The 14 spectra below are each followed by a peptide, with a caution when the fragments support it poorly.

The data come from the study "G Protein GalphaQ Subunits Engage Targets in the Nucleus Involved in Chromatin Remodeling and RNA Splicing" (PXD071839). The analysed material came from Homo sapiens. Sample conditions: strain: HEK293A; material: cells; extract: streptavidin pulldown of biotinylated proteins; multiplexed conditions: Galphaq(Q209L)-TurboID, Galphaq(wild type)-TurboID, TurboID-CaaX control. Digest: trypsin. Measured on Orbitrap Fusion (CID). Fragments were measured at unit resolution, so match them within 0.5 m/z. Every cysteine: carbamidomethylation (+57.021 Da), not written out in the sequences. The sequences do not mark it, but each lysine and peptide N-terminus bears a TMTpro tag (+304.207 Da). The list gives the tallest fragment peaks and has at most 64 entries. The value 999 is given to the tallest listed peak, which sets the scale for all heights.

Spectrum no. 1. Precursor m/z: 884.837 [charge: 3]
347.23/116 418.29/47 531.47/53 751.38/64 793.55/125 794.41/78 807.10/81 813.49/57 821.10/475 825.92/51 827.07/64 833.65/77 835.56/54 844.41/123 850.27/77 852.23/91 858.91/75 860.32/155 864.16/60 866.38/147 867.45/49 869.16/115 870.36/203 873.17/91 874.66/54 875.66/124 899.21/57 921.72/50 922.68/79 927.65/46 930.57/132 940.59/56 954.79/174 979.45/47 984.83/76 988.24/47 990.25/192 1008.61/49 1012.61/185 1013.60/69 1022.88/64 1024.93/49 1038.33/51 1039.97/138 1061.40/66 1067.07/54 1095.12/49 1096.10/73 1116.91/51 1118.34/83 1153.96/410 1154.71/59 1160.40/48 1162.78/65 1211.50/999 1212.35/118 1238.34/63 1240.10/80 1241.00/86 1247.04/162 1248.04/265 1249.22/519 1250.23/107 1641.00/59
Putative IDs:
* LLFDETQGKPAVAVIDN[+0.9840]GR (prob. 98%)
Modified residues: deamidation on N17; Elemental formula: C106[13C]14H196N26[15N]4O36; Precursor neutral mass: 2651.489 Da
Labelled peaks: 347.23 (y3); 418.29 (b1); 531.47 (b2); 751.38 (y12^2); 793.55 (b4); 794.41 (b4 isotope); 821.10 (b9^2); 844.41 (y8); 866.38 (y14^2); 921.72 (y15-18^2); 922.68 (b5); 930.57 (y15^2); 954.79 (b12^2); 988.24 (y16^2); 990.25 (b13^2); 1012.61 (y10); 1013.60 (y10 isotope); 1039.97 (b14^2); 1118.34 (y18^2); 1153.96 (b16^2); 1211.50 (b17^2); 1641.00 (b9)

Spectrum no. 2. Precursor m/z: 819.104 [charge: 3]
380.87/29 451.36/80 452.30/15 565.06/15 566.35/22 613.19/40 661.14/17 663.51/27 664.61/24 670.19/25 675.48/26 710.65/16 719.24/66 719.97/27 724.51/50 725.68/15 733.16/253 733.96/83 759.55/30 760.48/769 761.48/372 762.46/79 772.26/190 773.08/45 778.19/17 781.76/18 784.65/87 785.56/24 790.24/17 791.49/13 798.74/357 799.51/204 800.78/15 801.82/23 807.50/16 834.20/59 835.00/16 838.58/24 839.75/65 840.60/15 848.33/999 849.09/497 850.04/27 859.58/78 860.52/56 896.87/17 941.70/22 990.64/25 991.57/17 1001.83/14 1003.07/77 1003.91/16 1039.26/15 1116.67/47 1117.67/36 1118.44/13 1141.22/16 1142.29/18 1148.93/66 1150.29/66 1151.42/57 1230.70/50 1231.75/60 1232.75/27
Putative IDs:
* SIAVYYDN[+0.9840]PHMVPPDK (prob. 65%)
Precursor neutral mass: 2454.290 Da
Labelled peaks: 380.87 (y4^2); 451.36 (y1); 452.30 (y1 isotope); 566.35 (y2); 663.51 (y3); 675.48 (b4); 733.16 (b10^2); 760.48 (y4); 761.48 (y4 isotope); 798.74 (b11^2); 838.58 (b5); 848.33 (b12^2); 859.58 (y5); 990.64 (y6); 991.57 (y6 isotope); 1003.07 (b15^2); 1116.67 (b7); 1117.67 (b7 isotope); 1231.75 (b8); 1232.75 (b8 isotope)

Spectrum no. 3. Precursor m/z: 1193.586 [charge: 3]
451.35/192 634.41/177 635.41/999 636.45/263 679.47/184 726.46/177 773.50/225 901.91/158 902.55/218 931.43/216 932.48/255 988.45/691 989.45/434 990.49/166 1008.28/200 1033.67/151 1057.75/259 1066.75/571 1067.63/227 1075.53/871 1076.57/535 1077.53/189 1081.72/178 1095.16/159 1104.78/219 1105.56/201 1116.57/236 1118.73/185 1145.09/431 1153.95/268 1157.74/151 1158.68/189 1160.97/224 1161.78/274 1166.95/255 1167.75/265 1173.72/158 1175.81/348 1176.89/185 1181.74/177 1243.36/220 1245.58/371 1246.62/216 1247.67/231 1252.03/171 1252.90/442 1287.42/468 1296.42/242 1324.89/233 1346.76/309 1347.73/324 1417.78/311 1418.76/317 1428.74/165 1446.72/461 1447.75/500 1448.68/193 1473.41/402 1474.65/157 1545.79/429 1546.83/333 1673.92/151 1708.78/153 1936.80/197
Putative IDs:
* SSGVPGLESEVAGAQETEVGGSGISGPEAGMAEAR with an M+1 precursor (prob. 85%)
Modified residues: only the fixed ones; Elemental formula: C141[13C]7H242N40[15N]2O58S; Precursor neutral mass: 3577.736 Da (M+1 peak)
Labelled peaks: 451.35 (a2); 634.41 (y6); 635.41 (b4); 636.45 (b4 isotope); 773.50 (y17^2); 902.55 (b7); 931.43 (y9); 988.45 (y10); 989.45 (y10 isotope); 1008.28 (b18-18^2 or y21-18^2); 1057.75 (b19-18^2); 1066.75 (b19^2); 1075.53 (y11); 1076.57 (y11 isotope); 1095.16 (b20^2); 1116.57 (y24^2); 1118.73 (b9); 1166.95 (b22^2); 1243.36 (b24-18^2); 1245.58 (y13); 1246.62 (y13 isotope); 1247.67 (b10); 1252.03 (b24^2); 1346.76 (b11); 1347.73 (b11 isotope); 1417.78 (b12); 1418.76 (b12 isotope); 1446.72 (y16); 1447.75 (y16 isotope); 1545.79 (y17); 1546.83 (y17 isotope); 1673.92 (b15)

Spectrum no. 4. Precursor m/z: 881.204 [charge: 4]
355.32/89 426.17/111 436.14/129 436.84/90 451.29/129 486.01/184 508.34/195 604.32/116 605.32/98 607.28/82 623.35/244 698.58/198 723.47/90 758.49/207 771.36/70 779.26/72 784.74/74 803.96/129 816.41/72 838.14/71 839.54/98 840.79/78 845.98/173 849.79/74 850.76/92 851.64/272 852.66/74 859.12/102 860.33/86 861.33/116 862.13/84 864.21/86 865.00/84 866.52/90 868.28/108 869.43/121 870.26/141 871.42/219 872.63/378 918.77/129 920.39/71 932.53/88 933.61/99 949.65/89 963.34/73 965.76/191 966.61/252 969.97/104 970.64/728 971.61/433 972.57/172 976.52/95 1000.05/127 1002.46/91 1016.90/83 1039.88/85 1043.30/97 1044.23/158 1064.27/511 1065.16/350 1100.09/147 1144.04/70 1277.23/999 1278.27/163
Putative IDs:
* SPDPGIVPQEAPVGNSLSELSEENFDGK with an M+1 precursor (prob. 25%)
* SPDPGIVPQEAPVGN[+0.9840]SLSELSEENFDGK (prob. 25%)
* SPDPGIVPQEAPVGNSLSELSEEN[+0.9840]FDGK (prob. 25%)
Precursor neutral mass: 3520.787 Da (M+1 peak)
Labelled peaks for the first candidate: 451.29 (y1); 508.34 (y2); 604.32 (b3); 623.35 (y3); 758.49 (b5); 871.42 (b6); 965.76 (y15^2); 970.64 (b7); 971.61 (b7 isotope)

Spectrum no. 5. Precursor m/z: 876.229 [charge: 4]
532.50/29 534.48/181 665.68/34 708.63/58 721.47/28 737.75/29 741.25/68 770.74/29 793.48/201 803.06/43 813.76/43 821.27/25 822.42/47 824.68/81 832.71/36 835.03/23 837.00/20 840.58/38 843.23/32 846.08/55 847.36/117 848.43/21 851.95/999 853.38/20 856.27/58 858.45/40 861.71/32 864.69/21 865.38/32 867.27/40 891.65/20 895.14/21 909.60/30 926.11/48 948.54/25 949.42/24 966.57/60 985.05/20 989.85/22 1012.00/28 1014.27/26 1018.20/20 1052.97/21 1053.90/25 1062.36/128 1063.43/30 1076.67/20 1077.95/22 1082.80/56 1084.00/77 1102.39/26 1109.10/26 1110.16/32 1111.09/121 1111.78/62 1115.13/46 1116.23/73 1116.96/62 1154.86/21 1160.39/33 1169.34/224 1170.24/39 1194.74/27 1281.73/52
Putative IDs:
* TESVTSGPMSPEGSPSKS[+79.9663]PSKK (prob. 50%)
* TESVTSGPMSPEGS[+79.9663]PSKSPSKK (prob. 20%)
* TESVTSGPMSPEGSPS[+79.9663]KSPSKK (prob. 20%)
Positional isomers that this scan does not fully resolve.
Precursor neutral mass: 3500.887 Da
Labelled peaks for the first candidate: 534.48 (y4^2); 721.47 (b4); 822.42 (b5); 851.95 (parent-98^4); 966.57 (b7); 1062.36 (y12-98^2 or y11^2); 1111.09 (y12^2); 1154.86 (y13^2); 1169.34 (b18-98^2); 1194.74 (b9); 1281.73 (b10)

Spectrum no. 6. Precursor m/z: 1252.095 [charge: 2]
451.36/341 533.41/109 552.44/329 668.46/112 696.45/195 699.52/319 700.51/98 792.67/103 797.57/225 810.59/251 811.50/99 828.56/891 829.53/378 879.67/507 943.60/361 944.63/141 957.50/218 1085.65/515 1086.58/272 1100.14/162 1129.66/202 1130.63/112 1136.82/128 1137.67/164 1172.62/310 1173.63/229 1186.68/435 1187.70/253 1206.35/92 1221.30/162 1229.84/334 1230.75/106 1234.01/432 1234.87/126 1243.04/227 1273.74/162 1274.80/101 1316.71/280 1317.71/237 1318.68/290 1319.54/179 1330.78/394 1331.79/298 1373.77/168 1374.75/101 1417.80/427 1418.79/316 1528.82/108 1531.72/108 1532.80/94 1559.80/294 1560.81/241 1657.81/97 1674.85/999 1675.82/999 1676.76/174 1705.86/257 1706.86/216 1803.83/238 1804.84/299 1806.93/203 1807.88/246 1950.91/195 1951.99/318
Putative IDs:
* GGGGYTCQSGSGWDEFTK with an M+1 precursor (prob. 90%)
* GGGGYTCQ[+0.9840]SGSGWDEFTK (prob. 5%)
Deamidation and a 13C precursor both add about 1 Da.
Modified residues: only the fixed ones; Elemental formula: C96[13C]14H162N24[15N]4O36S; Precursor neutral mass: 2502.175 Da (M+1 peak)
Labelled peaks for the first candidate: 451.36 (y1); 533.41 (b4); 552.44 (y2); 668.46 (a5); 696.45 (b5); 699.52 (y3); 700.51 (y3 isotope); 797.57 (b6); 810.59 (y4-18); 828.56 (y4); 829.53 (y4 isotope); 943.60 (y5); 944.63 (y5 isotope); 957.50 (b7); 1085.65 (b8); 1086.58 (b8 isotope); 1129.66 (y6); 1130.63 (y6 isotope); 1172.62 (b9); 1173.63 (b9 isotope); 1186.68 (y7); 1187.70 (y7 isotope); 1229.84 (b10); 1230.75 (b10 isotope); 1273.74 (y8); 1274.80 (y8 isotope); 1316.71 (b11); 1317.71 (b11 isotope); 1330.78 (y9); 1331.79 (y9 isotope); 1373.77 (b12); 1374.75 (b12 isotope); 1417.80 (y10); 1418.79 (y10 isotope); 1528.82 (y11-17); 1559.80 (b13); 1560.81 (b13 isotope); 1657.81 (b14-17); 1674.85 (b14); 1675.82 (b14 isotope); 1705.86 (y12); 1706.86 (y12 isotope); 1803.83 (b15); 1804.84 (b15 isotope); 1806.93 (y13); 1807.88 (y13 isotope); 1950.91 (b16)

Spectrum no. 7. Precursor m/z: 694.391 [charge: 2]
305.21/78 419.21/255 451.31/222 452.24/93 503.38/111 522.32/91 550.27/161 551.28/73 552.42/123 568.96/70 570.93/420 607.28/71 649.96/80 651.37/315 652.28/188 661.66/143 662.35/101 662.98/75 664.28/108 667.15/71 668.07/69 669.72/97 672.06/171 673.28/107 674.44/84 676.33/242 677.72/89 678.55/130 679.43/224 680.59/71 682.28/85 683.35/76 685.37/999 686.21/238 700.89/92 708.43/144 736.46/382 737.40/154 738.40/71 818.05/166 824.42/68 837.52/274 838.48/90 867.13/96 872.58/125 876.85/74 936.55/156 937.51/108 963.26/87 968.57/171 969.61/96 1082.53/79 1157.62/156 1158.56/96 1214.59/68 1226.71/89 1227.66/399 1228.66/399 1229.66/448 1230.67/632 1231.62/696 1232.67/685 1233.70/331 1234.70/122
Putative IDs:
* NMTGPMK with an M+1 precursor (prob. 95%)
Modified residues: only the fixed ones; Elemental formula: C47[13C]14H105N11[15N]4O16S2; Precursor neutral mass: 1386.767 Da (M+1 peak)
Labelled peaks: 419.21 (b1); 451.31 (y1); 452.24 (y1 isotope); 522.32 (a2); 550.27 (b2); 551.28 (b2 isotope); 651.37 (b3); 679.43 (y3); 680.59 (y3 isotope); 685.37 (parent-18^2); 708.43 (b4); 736.46 (y4); 737.40 (y4 isotope); 837.52 (y5); 838.48 (y5 isotope); 936.55 (b6); 937.51 (b6 isotope); 968.57 (y6); 969.61 (y6 isotope)

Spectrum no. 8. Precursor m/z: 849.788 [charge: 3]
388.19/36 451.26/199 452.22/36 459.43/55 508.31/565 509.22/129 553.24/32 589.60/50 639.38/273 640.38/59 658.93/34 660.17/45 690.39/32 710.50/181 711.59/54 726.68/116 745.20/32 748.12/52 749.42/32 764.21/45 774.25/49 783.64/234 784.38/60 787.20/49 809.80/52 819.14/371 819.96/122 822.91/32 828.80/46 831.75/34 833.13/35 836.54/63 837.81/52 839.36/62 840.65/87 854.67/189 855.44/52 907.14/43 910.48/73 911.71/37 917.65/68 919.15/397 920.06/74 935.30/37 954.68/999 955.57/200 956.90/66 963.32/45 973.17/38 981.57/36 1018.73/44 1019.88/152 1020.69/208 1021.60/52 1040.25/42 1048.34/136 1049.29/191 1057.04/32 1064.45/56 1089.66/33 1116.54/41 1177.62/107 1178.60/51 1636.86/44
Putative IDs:
* ELLQEFIDSDAAAEAMGK with an M+1 precursor (prob. 99%)
Modified residues: only the fixed ones; Elemental formula: C99[13C]14H182N22[15N]4O37S; Precursor neutral mass: 2546.342 Da (M+1 peak)
Labelled peaks: 451.26 (y1); 452.22 (y1 isotope); 508.31 (y2); 509.22 (y2 isotope); 639.38 (y3); 640.38 (y3 isotope); 690.39 (b9^2); 710.50 (y4); 711.59 (y4 isotope); 783.64 (b11^2); 819.14 (b12^2); 839.36 (y5); 854.67 (b13^2); 910.48 (y6); 917.65 (b5); 919.15 (b14^2); 954.68 (b15^2); 981.57 (y7); 1019.88 (b16^2); 1048.34 (b17^2 or y17-18^2); 1057.04 (y17^2); 1064.45 (b6); 1177.62 (b7); 1178.60 (b7 isotope); 1636.86 (b12)

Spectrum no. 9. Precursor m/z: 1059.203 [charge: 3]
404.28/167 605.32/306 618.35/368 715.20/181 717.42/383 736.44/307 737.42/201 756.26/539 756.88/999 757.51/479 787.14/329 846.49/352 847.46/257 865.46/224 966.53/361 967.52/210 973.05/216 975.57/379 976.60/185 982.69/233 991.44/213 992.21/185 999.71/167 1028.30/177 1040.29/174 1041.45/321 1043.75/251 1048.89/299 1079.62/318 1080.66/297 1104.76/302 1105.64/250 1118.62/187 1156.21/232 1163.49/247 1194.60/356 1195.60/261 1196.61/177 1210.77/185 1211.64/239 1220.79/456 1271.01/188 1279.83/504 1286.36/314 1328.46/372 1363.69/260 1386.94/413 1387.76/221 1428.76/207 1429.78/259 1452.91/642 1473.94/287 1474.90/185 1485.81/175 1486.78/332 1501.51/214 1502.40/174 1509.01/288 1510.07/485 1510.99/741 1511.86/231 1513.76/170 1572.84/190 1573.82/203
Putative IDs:
* VVDVEEQ[+0.9840]QLEESGPHDLTETSYLPR (prob. 50%)
* VVDVEEQQ[+0.9840]LEESGPHDLTETSYLPR (prob. 10%)
Positional isomers that this scan does not fully resolve.
Precursor neutral mass: 3174.587 Da
Labelled peaks for the first candidate: 404.28 (b1); 618.35 (b3); 715.20 (y12^2); 717.42 (b4); 736.44 (y6); 787.14 (y14^2); 846.49 (b5); 865.46 (y7); 966.53 (y8); 967.52 (y8 isotope); 975.57 (b6); 976.60 (b6 isotope); 982.69 (b15-18^2); 991.44 (b15^2); 1048.89 (b16^2); 1079.62 (y9); 1156.21 (b18^2); 1194.60 (y10); 1195.60 (y10 isotope); 1211.64 (b19-18^2); 1220.79 (b19^2); 1279.83 (y22^2); 1386.94 (y24^2); 1428.76 (y12); 1452.91 (b23^2); 1485.81 (y13); 1501.51 (b24^2); 1572.84 (y14); 1573.82 (y14 isotope)

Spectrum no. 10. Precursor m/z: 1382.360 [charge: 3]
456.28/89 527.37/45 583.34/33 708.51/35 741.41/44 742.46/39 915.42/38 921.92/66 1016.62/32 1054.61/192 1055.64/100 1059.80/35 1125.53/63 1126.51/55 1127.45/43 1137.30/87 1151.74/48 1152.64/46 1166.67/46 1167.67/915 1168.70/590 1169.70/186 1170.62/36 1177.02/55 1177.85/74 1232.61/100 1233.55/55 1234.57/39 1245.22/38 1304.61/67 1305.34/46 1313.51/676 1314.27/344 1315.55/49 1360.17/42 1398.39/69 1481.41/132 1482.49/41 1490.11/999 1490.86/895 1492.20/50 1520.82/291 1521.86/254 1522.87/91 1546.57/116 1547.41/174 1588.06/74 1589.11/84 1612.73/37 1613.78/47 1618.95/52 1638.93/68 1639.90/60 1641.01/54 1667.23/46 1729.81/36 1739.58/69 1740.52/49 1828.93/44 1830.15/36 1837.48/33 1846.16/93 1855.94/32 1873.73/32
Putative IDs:
* VLTCYLLPQQPP[+15.9949]PSLEDAGQQGSLSETWSDAPPSR (prob. 10%)
* VLTCYLLPQQP[+15.9949]PPSLEDAGQQGSLSETWSDAPPSR (prob. 10%)
* VLTCYLLPQQPPP[+15.9949]SLEDAGQQGSLSETWSDAPPSR (prob. 10%)
Positional isomers that this scan does not fully resolve.
Precursor neutral mass: 4144.058 Da
Labelled peaks for the first candidate: 456.28 (y4); 527.37 (y5); 915.42 (y8); 1016.62 (y9); 1054.61 (b6); 1055.64 (b6 isotope); 1167.67 (b7); 1168.70 (b7 isotope); 1232.61 (y11); 1233.55 (y11 isotope); 1313.51 (y25^2); 1481.41 (y28-17^2); 1490.11 (y28^2); 1520.82 (b10); 1521.86 (b10 isotope); 1546.57 (y29^2); 1855.94 (y18-18)

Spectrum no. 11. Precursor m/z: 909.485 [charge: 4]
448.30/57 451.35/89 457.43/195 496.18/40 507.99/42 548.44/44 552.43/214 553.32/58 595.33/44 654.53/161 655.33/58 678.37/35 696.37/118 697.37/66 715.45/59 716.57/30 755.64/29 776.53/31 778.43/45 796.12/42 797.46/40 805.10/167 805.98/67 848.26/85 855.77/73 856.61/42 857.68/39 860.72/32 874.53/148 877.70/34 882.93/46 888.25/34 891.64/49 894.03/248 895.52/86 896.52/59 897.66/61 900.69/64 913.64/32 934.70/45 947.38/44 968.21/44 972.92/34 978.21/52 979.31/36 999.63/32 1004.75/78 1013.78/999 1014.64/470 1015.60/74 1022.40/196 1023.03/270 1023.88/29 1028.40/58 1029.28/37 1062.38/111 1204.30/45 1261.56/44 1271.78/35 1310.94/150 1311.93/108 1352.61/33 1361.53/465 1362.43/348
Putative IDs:
* TQEDPKPFCVGSAPPSVDVTPTYTK with an M+1 precursor (prob. 95%)
Modified residues: only the fixed ones; Elemental formula: C144[13C]21H260N32[15N]6O50S; Precursor neutral mass: 3633.911 Da (M+1 peak)
Labelled peaks: 451.35 (y1); 457.43 (y5^2); 552.43 (y2); 553.32 (y2 isotope); 654.53 (b6^2); 715.45 (y3); 716.57 (y3 isotope); 778.43 (b4); 805.10 (y12^2); 895.52 (y5-18); 913.64 (y5); 978.21 (b12^2); 1013.78 (b13^2); 1062.38 (b14^2); 1310.94 (b19^2); 1361.53 (b20^2)

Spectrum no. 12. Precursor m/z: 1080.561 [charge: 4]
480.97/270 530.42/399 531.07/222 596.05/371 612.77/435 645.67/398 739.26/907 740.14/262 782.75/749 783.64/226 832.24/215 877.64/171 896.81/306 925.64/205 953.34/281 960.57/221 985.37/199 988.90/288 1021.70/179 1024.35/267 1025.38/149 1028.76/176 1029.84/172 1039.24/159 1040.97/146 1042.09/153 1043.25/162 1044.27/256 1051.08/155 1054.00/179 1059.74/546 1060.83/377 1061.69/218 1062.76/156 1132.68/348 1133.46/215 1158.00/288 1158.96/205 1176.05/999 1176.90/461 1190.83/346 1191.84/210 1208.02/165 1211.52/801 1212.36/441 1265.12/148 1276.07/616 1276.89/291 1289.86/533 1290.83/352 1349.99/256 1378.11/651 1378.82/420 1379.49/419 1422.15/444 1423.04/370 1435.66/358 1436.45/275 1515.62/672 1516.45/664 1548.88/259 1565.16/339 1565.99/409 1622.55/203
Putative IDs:
* SVGDTLTVLVCDGFEASTDAALEVSPGVIAN[+0.9840]PFAAGIGHR (prob. 65%)
Precursor neutral mass: 4318.215 Da
Labelled peaks: 877.64 (b6); 925.64 (y9); 960.57 (b7-18); 988.90 (y20^2); 1024.35 (y21^2); 1028.76 (b17^2); 1132.68 (y23^2); 1176.05 (y24^2); 1190.83 (b9); 1191.84 (b9 isotope); 1208.02 (b21^2); 1211.52 (y25^2); 1276.07 (y26^2); 1289.86 (b10); 1290.83 (b10 isotope); 1349.99 (y27^2); 1378.11 (y28^2 or b24^2); 1422.15 (b25^2); 1435.66 (y29^2); 1515.62 (y30^2); 1565.16 (y31^2)

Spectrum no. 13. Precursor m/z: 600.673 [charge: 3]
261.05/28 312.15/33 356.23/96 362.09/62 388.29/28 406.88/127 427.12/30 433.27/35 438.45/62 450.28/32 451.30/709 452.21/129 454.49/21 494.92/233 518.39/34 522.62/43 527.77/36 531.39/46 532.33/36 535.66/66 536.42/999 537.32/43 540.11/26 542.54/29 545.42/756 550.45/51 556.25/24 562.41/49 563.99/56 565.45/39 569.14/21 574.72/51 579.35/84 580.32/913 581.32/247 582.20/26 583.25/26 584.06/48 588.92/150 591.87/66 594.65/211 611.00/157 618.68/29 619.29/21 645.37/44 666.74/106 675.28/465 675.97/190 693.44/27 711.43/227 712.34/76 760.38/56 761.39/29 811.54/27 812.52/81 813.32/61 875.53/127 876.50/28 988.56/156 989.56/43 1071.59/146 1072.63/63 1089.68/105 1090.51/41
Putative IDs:
* QVLDN[+0.9840]LTMEK (prob. 98%)
Modified residues: deamidation on N5; Elemental formula: C66[13C]14H136N14[15N]4O25S; Precursor neutral mass: 1798.997 Da
Labelled peaks: 356.23 (y3^2); 406.88 (y4^2); 433.27 (b1); 438.45 (b5^2); 451.30 (y1); 452.21 (y1 isotope); 494.92 (b6^2); 536.42 (b7-18^2); 545.42 (b7^2); 562.41 (y2-18); 580.32 (y2); 581.32 (y2 isotope); 594.65 (parent-18^3); 611.00 (b8^2); 645.37 (b3); 675.28 (b9^2); 693.44 (y3-18); 711.43 (y3); 712.34 (y3 isotope); 760.38 (b4); 761.39 (b4 isotope); 812.52 (y4); 875.53 (b5); 876.50 (b5 isotope); 988.56 (b6); 989.56 (b6 isotope); 1071.59 (b7-18); 1089.68 (b7); 1090.51 (b7 isotope)

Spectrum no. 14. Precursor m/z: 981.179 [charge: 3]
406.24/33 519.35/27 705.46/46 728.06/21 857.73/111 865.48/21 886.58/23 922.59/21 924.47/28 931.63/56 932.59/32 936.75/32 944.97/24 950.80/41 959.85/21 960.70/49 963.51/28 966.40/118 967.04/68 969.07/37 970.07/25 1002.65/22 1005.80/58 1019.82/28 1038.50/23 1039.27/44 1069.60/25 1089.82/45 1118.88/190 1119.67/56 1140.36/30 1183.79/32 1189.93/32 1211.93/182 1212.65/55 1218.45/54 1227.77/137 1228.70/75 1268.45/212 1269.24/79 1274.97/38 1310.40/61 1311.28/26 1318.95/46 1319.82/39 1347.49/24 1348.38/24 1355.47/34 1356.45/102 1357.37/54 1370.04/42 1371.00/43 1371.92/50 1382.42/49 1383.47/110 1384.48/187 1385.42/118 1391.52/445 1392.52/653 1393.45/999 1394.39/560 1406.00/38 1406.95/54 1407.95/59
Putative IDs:
* TLGECGFTSQ[+0.9840]TARPQAPATVGLAFR (prob. 75%)
* TLGECGFTSQTARPQ[+0.9840]APATVGLAFR (prob. 10%)
* TLGECGFTSQTARPQAPATVGLAFR with an M+1 precursor (prob. 5%)
Precursor neutral mass: 2940.515 Da
Labelled peaks for the first candidate: 406.24 (b1); 519.35 (b2); 705.46 (b4); 728.06 (y14^2); 857.73 (b13^2); 865.48 (b5); 886.58 (y17^2); 922.59 (b6); 931.63 (y9); 932.59 (y9 isotope); 1002.65 (y10); 1039.27 (y20^2); 1069.60 (b7); 1118.88 (y21^2); 1183.79 (y22^2); 1211.93 (y23^2); 1227.77 (y12); 1228.70 (y12 isotope); 1268.45 (y24^2); 1384.48 (b24^2)